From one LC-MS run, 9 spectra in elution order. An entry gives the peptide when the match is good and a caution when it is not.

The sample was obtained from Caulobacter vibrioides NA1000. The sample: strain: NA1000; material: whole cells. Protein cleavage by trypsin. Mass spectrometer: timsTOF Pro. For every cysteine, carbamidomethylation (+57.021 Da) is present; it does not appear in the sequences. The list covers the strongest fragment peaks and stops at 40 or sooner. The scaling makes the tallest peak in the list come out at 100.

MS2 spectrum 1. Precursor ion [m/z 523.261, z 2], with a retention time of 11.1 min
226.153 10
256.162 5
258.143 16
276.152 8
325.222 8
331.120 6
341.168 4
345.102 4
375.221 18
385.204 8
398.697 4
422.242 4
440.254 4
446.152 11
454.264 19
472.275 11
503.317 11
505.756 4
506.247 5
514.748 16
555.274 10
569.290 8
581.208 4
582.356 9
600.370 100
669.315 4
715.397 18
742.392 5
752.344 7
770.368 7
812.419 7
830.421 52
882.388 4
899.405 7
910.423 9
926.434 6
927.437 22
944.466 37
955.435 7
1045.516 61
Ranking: {"TNDDPKVEK": "very strong, 99%"}
Neutral mass: 1044.507 Da
Annotated peaks:
226.153 10 int. PK
256.162 5 n/a
258.143 16 y2-H2O+
276.152 8 y2+
325.222 8 int. PKV
331.120 6 b3+
341.168 4 n/a
345.102 4 int. NDD
375.221 18 y3+
385.204 8 n/a
398.697 4 n/a
422.242 4 n/a
440.254 4 n/a
446.152 11 b4+
454.264 19 int. PKVE
472.275 11 n/a
503.317 11 y4+
505.756 4 n/a
506.247 5 n/a
514.748 16 parent-NH3++
555.274 10 n/a
569.290 8 n/a
581.208 4 n/a
582.356 9 y5-H2O+
600.370 100 y5+
669.315 4 n/a
715.397 18 y6+
742.392 5 n/a
752.344 7 b7-H2O+
770.368 7 b7+
812.419 7 y7-H2O+
830.421 52 y7+
882.388 4 b8-NH3+
899.405 7 b8+
910.423 9 n/a
926.434 6 n/a
927.437 22 y8-NH3+
944.466 37 y8+
955.435 7 n/a
1045.516 61 parent+

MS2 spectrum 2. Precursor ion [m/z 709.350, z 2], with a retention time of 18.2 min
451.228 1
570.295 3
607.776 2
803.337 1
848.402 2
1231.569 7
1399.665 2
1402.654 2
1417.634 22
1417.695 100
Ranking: {"RAINDSCLNAGAR": "weak, 60%"}
Neutral mass: 1416.685 Da
Annotated peaks:
451.228 1 n/a
570.295 3 b5+
607.776 2 n/a
803.337 1 n/a
848.402 2 y8+
1231.569 7 n/a
1399.665 2 n/a
1402.654 2 n/a
1417.634 22 n/a
1417.695 100 parent+

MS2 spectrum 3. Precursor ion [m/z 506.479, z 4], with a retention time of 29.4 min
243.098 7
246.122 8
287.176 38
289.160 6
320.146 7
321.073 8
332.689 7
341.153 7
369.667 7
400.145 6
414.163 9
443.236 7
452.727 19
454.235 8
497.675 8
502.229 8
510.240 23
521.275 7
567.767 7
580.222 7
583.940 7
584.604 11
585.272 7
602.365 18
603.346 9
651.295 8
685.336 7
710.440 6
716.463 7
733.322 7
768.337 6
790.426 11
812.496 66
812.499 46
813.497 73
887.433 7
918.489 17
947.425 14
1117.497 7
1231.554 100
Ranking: {"CLAFYHPDDESDLRER": "strong, 90%"}
Neutral mass: 2021.887 Da
Annotated peaks:
243.098 7 n/a
246.122 8 n/a
287.176 38 y4++
289.160 6 n/a
320.146 7 n/a
321.073 8 n/a
332.689 7 n/a
341.153 7 n/a
369.667 7 n/a
400.145 6 n/a
414.163 9 n/a
443.236 7 y3-NH3+
452.727 19 y7++
454.235 8 n/a
497.675 8 n/a
502.229 8 n/a
510.240 23 y8++
521.275 7 n/a
567.767 7 n/a
580.222 7 n/a
583.940 7 n/a
584.604 11 n/a
585.272 7 n/a
602.365 18 n/a
603.346 9 n/a
651.295 8 n/a
685.336 7 n/a
710.440 6 n/a
716.463 7 n/a
733.322 7 n/a
768.337 6 n/a
790.426 11 n/a
812.496 66 n/a
812.499 46 n/a
813.497 73 n/a
887.433 7 n/a
918.489 17 n/a
947.425 14 n/a
1117.497 7 n/a
1231.554 100 y10+

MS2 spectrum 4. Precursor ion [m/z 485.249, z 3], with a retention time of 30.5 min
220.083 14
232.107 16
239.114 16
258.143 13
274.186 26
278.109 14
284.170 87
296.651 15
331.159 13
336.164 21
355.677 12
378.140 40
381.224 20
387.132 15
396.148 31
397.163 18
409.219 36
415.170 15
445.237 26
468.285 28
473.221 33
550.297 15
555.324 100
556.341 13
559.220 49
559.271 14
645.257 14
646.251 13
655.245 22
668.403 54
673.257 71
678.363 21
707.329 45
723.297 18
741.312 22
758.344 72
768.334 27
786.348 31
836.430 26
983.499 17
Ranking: {"EEHYNLISALHK": "strong, 90%"}
Neutral mass: 1452.725 Da
Annotated peaks:
220.083 14 n/a
232.107 16 n/a
239.114 16 n/a
258.143 13 n/a
274.186 26 n/a
278.109 14 n/a
284.170 87 y2+
296.651 15 n/a
331.159 13 n/a
336.164 21 n/a
355.677 12 n/a
378.140 40 b3-H2O+
381.224 20 n/a
387.132 15 n/a
396.148 31 b3+
397.163 18 n/a
409.219 36 int. SALH
415.170 15 int. HYN
445.237 26 n/a
468.285 28 y4+
473.221 33 n/a
550.297 15 n/a
555.324 100 y5+
556.341 13 n/a
559.220 49 b4+
559.271 14 n/a
645.257 14 a5+
646.251 13 n/a
655.245 22 b5-H2O+
668.403 54 y6+
673.257 71 b5+
678.363 21 n/a
707.329 45 n/a
723.297 18 n/a
741.312 22 n/a
758.344 72 a6+
768.334 27 b6-H2O+
786.348 31 b6+
836.430 26 n/a
983.499 17 n/a

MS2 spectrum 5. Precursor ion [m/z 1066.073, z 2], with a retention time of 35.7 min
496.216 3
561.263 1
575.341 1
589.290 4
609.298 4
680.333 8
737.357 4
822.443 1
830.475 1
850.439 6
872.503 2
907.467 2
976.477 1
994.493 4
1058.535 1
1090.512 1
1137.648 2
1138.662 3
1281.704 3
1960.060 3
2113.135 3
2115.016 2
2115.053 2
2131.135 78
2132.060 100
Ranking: {"ATHDALAGIGSPPAPTVEVVTK": "strong, 90%"}
Neutral mass: 2130.131 Da
Annotated peaks:
496.216 3 b5+
561.263 1 n/a
575.341 1 y5+
589.290 4 n/a
609.298 4 b6+
680.333 8 b7+
737.357 4 b8+
822.443 1 a9+
830.475 1 n/a
850.439 6 b9+
872.503 2 y8+
907.467 2 b10+
976.477 1 b11-H2O+
994.493 4 b11+
1058.535 1 n/a
1090.512 1 n/a
1137.648 2 y11+
1138.662 3 y11+ iso1
1281.704 3 y13+
1960.060 3 n/a
2113.135 3 n/a
2115.016 2 n/a
2115.053 2 n/a
2131.135 78 parent+
2132.060 100 n/a

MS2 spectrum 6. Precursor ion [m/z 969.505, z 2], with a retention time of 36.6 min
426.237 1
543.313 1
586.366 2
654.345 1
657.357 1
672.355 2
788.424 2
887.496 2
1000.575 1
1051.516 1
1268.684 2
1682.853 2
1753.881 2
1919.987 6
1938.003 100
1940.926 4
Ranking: {"ALANNTTDHLVSDINALR": "strong, 90%"}
Neutral mass: 1936.995 Da
Annotated peaks:
426.237 1 n/a
543.313 1 n/a
586.366 2 y5+
654.345 1 n/a
657.357 1 n/a
672.355 2 n/a
788.424 2 y7+
887.496 2 y8+
1000.575 1 y9+
1051.516 1 b10+
1268.684 2 n/a
1682.853 2 y15+
1753.881 2 y16+
1919.987 6 n/a
1938.003 100 parent+
1940.926 4 n/a

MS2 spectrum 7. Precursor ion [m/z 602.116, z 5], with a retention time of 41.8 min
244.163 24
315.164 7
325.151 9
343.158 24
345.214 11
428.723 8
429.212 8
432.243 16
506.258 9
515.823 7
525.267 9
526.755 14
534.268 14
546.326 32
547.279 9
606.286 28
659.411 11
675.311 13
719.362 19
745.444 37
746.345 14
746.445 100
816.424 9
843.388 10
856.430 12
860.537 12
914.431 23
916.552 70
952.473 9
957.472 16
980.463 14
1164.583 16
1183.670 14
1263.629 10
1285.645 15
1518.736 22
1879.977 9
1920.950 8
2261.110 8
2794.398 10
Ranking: {"VLAPIDHPDPAHLLMTGTGLTHLGSAESR": "strong, 90%"}
Neutral mass: 3005.544 Da
Annotated peaks:
244.163 24 n/a
315.164 7 n/a
325.151 9 n/a
343.158 24 n/a
345.214 11 n/a
428.723 8 y8++
429.212 8 n/a
432.243 16 n/a
506.258 9 n/a
515.823 7 n/a
525.267 9 n/a
526.755 14 n/a
534.268 14 n/a
546.326 32 n/a
547.279 9 n/a
606.286 28 y6+
659.411 11 n/a
675.311 13 n/a
719.362 19 y7+
745.444 37 n/a
746.345 14 n/a
746.445 100 n/a
816.424 9 n/a
843.388 10 n/a
856.430 12 y8+
860.537 12 n/a
914.431 23 n/a
916.552 70 n/a
952.473 9 n/a
957.472 16 y9+
980.463 14 n/a
1164.583 16 n/a
1183.670 14 n/a
1263.629 10 b12+
1285.645 15 y13+
1518.736 22 n/a
1879.977 9 b18+
1920.950 8 n/a
2261.110 8 y22+
2794.398 10 y27+

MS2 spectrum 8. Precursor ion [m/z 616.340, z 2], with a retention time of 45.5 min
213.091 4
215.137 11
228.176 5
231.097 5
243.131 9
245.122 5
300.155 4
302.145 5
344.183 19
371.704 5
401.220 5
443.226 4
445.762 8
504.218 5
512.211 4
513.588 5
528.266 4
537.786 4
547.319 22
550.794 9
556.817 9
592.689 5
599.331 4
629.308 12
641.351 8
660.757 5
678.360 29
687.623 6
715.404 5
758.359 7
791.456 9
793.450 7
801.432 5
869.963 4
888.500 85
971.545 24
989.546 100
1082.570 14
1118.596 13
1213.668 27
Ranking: {"IETPLMWLTK": "very strong, 99%"}
Neutral mass: 1230.665 Da
Annotated peaks:
213.091 4 n/a
215.137 11 a2+
228.176 5 n/a
231.097 5 int. ET
243.131 9 b2+
245.122 5 n/a
300.155 4 n/a
302.145 5 n/a
344.183 19 b3+
371.704 5 n/a
401.220 5 int. WLT
443.226 4 n/a
445.762 8 n/a
504.218 5 n/a
512.211 4 n/a
513.588 5 n/a
528.266 4 int. PLMW
537.786 4 n/a
547.319 22 y4+
550.794 9 y9-H2O++
556.817 9 n/a
592.689 5 n/a
599.331 4 n/a
629.308 12 n/a
641.351 8 int. PLMWL
660.757 5 n/a
678.360 29 y5+
687.623 6 n/a
715.404 5 n/a
758.359 7 n/a
791.456 9 y6+
793.450 7 n/a
801.432 5 n/a
869.963 4 n/a
888.500 85 y7+
971.545 24 y8-H2O+
989.546 100 y8+
1082.570 14 n/a
1118.596 13 y9+
1213.668 27 n/a

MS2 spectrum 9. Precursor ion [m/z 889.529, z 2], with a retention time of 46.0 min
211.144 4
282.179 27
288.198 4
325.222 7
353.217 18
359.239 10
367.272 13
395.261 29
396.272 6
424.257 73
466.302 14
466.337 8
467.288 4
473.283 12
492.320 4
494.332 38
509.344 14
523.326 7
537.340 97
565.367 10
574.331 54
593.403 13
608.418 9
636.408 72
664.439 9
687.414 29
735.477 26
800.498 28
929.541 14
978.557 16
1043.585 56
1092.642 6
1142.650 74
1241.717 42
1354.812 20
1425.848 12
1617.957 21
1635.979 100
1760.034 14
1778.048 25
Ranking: {"AAPLALVVNELLTNALR": "very strong, 99%"}
Neutral mass: 1777.043 Da
Annotated peaks:
211.144 4 int. PL
282.179 27 int. APL
288.198 4 n/a
325.222 7 a4+
353.217 18 b4+
359.239 10 y3+
367.272 13 n/a
395.261 29 n/a
396.272 6 n/a
424.257 73 b5+
466.302 14 n/a
466.337 8 n/a
467.288 4 n/a
473.283 12 y4+
492.320 4 n/a
494.332 38 int. PLALV
509.344 14 a6+
523.326 7 n/a
537.340 97 b6+
565.367 10 n/a
574.331 54 y5+
593.403 13 int. PLALVV
608.418 9 n/a
636.408 72 b7+
664.439 9 n/a
687.414 29 y6+
735.477 26 b8+
800.498 28 y7+
929.541 14 y8+
978.557 16 b10+
1043.585 56 y9+
1092.642 6 n/a
1142.650 74 y10+
1241.717 42 y11+
1354.812 20 y12+
1425.848 12 y13+
1617.957 21 y15-H2O+
1635.979 100 y15+
1760.034 14 n/a
1778.048 25 parent+